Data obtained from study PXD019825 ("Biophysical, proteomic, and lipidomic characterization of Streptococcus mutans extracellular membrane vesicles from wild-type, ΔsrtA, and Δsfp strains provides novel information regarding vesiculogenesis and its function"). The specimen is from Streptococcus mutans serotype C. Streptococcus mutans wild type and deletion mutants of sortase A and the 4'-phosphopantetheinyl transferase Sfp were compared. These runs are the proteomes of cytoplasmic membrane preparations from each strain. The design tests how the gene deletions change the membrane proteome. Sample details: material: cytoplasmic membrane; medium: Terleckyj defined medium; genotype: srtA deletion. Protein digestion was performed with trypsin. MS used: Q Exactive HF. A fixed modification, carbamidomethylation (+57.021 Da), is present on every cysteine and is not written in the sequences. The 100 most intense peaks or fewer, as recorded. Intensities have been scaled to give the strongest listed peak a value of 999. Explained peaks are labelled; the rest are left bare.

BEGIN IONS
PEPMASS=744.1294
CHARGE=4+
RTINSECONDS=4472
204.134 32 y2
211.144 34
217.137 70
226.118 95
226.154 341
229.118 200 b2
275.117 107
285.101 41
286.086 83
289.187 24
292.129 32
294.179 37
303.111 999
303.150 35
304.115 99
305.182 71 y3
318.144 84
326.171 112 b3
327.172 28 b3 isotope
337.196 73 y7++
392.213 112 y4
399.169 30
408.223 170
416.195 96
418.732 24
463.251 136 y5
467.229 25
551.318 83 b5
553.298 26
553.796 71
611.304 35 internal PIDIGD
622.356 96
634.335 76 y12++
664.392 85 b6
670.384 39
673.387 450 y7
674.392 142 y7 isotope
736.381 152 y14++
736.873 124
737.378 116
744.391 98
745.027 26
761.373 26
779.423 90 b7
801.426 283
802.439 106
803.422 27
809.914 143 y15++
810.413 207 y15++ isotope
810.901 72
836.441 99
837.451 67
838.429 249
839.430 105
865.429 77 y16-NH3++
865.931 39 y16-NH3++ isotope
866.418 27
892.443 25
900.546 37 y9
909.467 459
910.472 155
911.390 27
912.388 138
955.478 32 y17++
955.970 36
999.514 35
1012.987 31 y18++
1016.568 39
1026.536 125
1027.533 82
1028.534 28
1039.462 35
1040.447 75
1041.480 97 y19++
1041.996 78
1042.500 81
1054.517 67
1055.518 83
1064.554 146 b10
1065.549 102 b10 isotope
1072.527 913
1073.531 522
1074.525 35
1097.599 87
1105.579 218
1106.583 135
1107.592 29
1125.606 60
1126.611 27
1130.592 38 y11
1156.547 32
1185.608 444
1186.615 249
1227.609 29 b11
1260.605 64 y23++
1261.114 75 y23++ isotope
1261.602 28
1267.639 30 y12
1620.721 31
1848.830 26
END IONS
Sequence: VEPKPIDIGDYQFGFHDDVKPIASTGK - 0.99
Precursor error: -1.2 ppm; Matched intensity: 26%; Bonds covered: 20 of 26; Source protein: Fe-S cluster assembly protein SufB (sufB, A0AAX1K1K6); Protein's organism: Streptococcus mutans; Order not shown by the fragments: V1-E2, G14-F15, V19-K20, P21-I22, G26-K27
Further peaks fit a co-eluting peptide: NGMIYATDTLNFK (2+, m/z 744.36): y2 294.179, b3 303.111, y3 408.223, b4 416.195, y5 622.356, y6 737.378, y7 838.429, y8 909.467, y9 1072.527, y10 1185.608